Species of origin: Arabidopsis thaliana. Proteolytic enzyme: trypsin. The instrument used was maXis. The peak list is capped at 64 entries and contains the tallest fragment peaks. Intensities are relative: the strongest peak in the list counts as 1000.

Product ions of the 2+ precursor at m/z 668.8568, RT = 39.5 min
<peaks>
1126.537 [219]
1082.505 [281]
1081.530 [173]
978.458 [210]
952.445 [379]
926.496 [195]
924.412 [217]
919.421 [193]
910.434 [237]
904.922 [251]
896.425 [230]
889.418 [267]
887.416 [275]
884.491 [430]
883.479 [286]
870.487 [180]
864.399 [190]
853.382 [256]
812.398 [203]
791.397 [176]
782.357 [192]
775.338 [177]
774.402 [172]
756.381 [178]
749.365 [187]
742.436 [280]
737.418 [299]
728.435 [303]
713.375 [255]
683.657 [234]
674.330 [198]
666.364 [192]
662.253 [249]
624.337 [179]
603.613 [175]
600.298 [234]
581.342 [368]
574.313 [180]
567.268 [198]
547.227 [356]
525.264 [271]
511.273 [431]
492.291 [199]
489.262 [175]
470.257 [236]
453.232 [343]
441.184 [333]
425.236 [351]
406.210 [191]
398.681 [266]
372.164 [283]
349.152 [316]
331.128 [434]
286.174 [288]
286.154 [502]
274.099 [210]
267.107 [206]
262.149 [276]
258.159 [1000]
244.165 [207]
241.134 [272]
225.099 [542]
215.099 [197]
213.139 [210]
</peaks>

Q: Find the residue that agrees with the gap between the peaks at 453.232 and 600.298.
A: Delta = 147.066; match: phenylalanine (F) (residue mass 147.068).

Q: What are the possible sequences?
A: AIMHFLVNYTK, probability 99%

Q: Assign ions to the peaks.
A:
511.273: y(8)(2+)
884.491: y(7)
425.236: a(4)
453.232: b(4)
737.418: y(6)
525.264: y(4)
713.375: b(6)
600.298: b(5)
926.496: b(8)
624.337: y(5)

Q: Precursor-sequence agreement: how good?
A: Calculated m/z: 668.8577; error: -1.4 ppm.